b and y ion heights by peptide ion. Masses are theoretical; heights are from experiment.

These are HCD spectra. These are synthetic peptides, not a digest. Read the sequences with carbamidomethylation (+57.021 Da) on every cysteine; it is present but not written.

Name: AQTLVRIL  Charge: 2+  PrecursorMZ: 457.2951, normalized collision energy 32
132.102(30) y1+
200.103(250) b2+
245.186(20) y2+
301.151(50) b3+
401.287(120) y3+
500.355(290) y4+
613.440(280) y5+
669.404(20) b6+
714.487(1000) y6+

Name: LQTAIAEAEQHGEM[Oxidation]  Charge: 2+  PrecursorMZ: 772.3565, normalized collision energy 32
166.053(100) y1+
242.150(1000) b2+
343.198(360) b3+
352.117(40) y3+
414.235(310) b4+
489.176(480) y4+
527.319(50) b5+
565.743(20) y10++
598.356(40) b6+
617.235(120) y5+
746.277(210) y6+
817.315(370) y7+
946.357(380) y8+
1017.394(930) y9+
1130.478(330) y10+
1201.515(240) y11+
1302.563(500) y12+

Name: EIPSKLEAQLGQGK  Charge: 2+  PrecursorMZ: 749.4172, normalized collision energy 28
147.113(20) y1+
204.134(40) y2+
243.134(40) b2+
332.193(10) y3+
389.214(50) y4+
502.298(30) y5+
536.311(40) y10++
555.314(30) b5+
579.828(30) y11++
628.354(1000) y12++
630.357(20) y6+
668.398(10) b6+
684.896(50) y13++
701.394(60) y7+
830.437(80) y8+
868.477(10) b8+
943.521(110) y9+
1071.616(20) y10+
1109.620(10) b10+
1158.648(30) y11+
1255.700(110) y12+

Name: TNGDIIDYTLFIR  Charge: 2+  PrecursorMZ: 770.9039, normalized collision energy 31
175.119(280) y1+
216.098(350) b2+
273.119(100) b3+
288.203(110) y2+
388.146(380) b4+
435.271(130) y3+
501.230(140) b5+
548.355(120) y4+
649.403(240) y5+
812.466(860) y6+
927.493(1000) y7+
1040.578(860) y8+
1153.662(290) y9+
1268.688(110) y10+
1325.710(400) y11+

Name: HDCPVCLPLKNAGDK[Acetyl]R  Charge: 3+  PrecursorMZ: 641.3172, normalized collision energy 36
175.119(120) y1+
253.093(370) b2+
305.126(90) b5++
345.224(1000) y2+
385.141(80) b6++
413.124(210) b3+
415.728(100) y7++
472.270(20) y8++
510.177(20) b4+
517.273(120) y4+
520.796(130) y9++
588.310(170) y5+
609.245(350) b5+
657.353(20) y11++
702.353(590) y6+
755.414(90) y13++
769.276(330) b6+
830.448(350) y7+
835.429(70) y14++
882.360(360) b7+
892.943(30) y15++
943.532(160) y8+
1040.585(770) y9+
1092.496(50) b9+
1153.669(110) y10+
1313.699(80) y11+

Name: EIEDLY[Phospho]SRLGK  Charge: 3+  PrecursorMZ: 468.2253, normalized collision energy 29
147.113(150) y1+
204.134(160) y2+
243.134(100) b2+
280.679(190) y5++
317.218(80) y3+
402.194(760) y6++
458.736(930) y7++
473.319(110) y4+
516.250(1000) y8++
560.352(450) y5+
580.771(610) y9++
803.381(540) y6+
916.465(100) y7+
1031.492(60) y8+

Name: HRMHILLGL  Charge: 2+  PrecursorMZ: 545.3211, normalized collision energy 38
132.102(110) y1+
189.123(110) y2+
281.637(430) b4++
294.167(50) b2+
302.207(40) y3+
338.179(550) b5++
394.721(340) b6++
425.208(30) b3+
451.263(30) b7++
562.267(1000) b4+
675.351(300) b5+
788.435(180) b6+
958.540(30) b8+

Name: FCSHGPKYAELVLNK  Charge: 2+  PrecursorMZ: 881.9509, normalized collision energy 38
147.113(470) y1+
261.156(1000) y2+
308.106(190) b2+
374.240(530) y3+
395.138(80) b3+
473.308(110) y4+
524.737(110) b9++
532.197(190) b4+
589.219(360) b5+
645.800(280) b11++
814.366(180) b7+
1048.467(210) b9+
1177.510(370) b10+
1231.704(90) y11+
1290.594(360) b11+
1389.662(160) b12+

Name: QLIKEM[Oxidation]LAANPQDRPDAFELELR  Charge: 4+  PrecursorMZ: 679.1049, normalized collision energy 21
242.150(50) b2+
472.268(50) b8++
507.786(50) b9++
529.271(400) y13+++
564.808(50) b10++
567.285(100) y14+++
744.876(50) y12++
787.062(50) y20+++
793.402(1000) y13++
824.757(250) y21+++
850.424(250) y14++
885.942(400) y15++
921.461(100) y16++

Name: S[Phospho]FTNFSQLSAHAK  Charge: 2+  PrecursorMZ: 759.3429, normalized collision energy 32
147.113(80) y1+
218.150(230) y2+
315.074(100) b2+
355.209(390) y3+
416.122(70) b3+
426.246(210) y4+
513.278(440) y5+
551.786(30) y10++
626.362(360) y6+
677.233(50) b5+
754.421(200) y7+
841.453(1000) y8+
988.521(600) y9+
1102.564(400) y10+
1203.612(130) y11+

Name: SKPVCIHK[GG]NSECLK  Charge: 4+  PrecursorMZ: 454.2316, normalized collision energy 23
147.113(10) y1+
216.134(120) b2+
318.655(10) y5++
393.541(10) b9+++
420.228(40) y3+
422.552(10) b10+++
465.566(10) b11+++
496.745(20) y7++
533.597(1000) y12+++
549.270(30) y4+
565.275(20) y8++
576.296(10) y13+++
621.817(20) y9++
636.302(20) y5+
701.832(50) y10++
751.366(20) y11++

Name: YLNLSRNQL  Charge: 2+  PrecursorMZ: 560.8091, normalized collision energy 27
132.102(80) y1+
277.155(260) b2+
391.198(180) b3+
422.735(10) y7++
431.233(10) b7++
479.277(20) y8++
495.262(40) b8++
504.282(20) b4+
530.305(50) y4+
617.337(330) y5+
730.421(250) y6+
747.415(30) b6+
844.464(1000) y7+
861.458(20) b7+
957.548(90) y8+
989.516(30) b8+

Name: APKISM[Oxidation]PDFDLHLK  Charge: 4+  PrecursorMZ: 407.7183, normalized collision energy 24
147.113(90) y1+
169.097(50) b2+
199.132(70) y3++
249.158(190) b5++
255.674(360) y4++
260.197(140) y2+
297.192(30) b3+
322.675(50) b6++
328.843(170) y8+++
386.721(140) y6++
397.256(130) y3+
410.276(40) b4+
428.715(20) b8++
444.235(60) y7++
487.259(80) y12+++
492.761(1000) y8++
497.308(100) b5+
510.340(150) y4+
519.610(370) y13+++
559.763(20) b10++
566.279(30) y9++
625.367(200) y5+
644.344(80) b6+
666.337(50) y11++
730.384(50) y12++
772.435(310) y6+
856.423(10) b8+
887.462(250) y7+
984.515(160) y8+

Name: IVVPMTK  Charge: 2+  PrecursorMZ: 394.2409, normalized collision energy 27
147.113(90) y1+
213.160(520) b2+
238.631(20) y4++
248.160(180) y2+
288.165(30) y5++
312.228(30) b3+
379.201(80) y3+
476.254(830) y4+
575.322(1000) y5+
674.391(310) y6+